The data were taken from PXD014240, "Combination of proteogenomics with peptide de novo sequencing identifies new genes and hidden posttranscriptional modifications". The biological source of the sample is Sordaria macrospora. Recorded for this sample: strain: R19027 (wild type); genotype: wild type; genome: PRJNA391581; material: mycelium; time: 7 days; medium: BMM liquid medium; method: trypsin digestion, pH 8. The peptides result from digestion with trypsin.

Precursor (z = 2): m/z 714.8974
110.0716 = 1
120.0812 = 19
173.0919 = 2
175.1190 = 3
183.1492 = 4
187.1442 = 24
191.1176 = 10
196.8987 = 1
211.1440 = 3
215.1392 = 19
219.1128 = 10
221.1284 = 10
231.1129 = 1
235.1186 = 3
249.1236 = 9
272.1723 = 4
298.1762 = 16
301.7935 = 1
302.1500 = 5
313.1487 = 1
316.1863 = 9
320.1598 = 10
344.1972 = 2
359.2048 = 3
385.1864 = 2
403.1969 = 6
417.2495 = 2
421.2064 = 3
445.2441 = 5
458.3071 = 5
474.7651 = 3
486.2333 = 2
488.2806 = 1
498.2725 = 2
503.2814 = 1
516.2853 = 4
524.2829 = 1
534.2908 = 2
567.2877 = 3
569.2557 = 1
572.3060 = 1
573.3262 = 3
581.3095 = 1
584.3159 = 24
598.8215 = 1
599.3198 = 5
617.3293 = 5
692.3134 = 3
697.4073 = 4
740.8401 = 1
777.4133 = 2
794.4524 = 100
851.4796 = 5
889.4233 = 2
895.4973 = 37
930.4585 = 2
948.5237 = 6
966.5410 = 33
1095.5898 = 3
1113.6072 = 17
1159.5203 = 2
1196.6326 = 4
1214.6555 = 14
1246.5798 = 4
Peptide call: TLTFATPLPQSPR 0.99
Elemental formula: C65H105N17O19
Theoretical neutral mass: 1427.7773 Da
Error: +2.1 ppm
Backbone bonds with an ion: 9 of 12
Protein match: Metallo-beta-lactamase domain-containing protein (SMACR_01866, A0A8S8ZTG6)
Residues: 21-33
Organism: Sordaria macrospora
Measured neutral mass: 1427.780 Da
Residues whose order the peaks leave open: T1-L2, P7-L8, P9-Q10
Ions assigned: immonium F (120.0812) | internal AT (173.0919) | y(1) (175.1190) | internal PL-CO (183.1492) | a(2) (187.1442) | internal FA-CO (191.1176) | internal PL (211.1440) | b(2) (215.1392) | internal FA (219.1128) | internal TF-CO (221.1284) | internal TF-H2O (231.1129) | internal TF (249.1236) | y(2) (272.1723) | b(3)-H2O (298.1762) | internal TFA-H2O (302.1500) | internal PQS (313.1487) | b(3) (316.1863) | internal TFA (320.1598) | y(3) (359.2048) | internal TFAT (421.2064) | b(4)-H2O (445.2441) | y(9)-H2O(2+) (474.7651) | b(5)-H2O (516.2853) | b(5) (534.2908) | y(5)-NH3 (567.2877) | y(5) (584.3159) | y(11)-H2O(2+) (598.8215) | y(11)-NH3(2+) (599.3198) | b(6)-H2O (617.3293) | y(7) (794.4524) | y(8) (895.4973) | y(9)-H2O (948.5237) | y(9) (966.5410) | y(10)-H2O (1095.5898) | y(10) (1113.6072) | y(11) (1214.6555)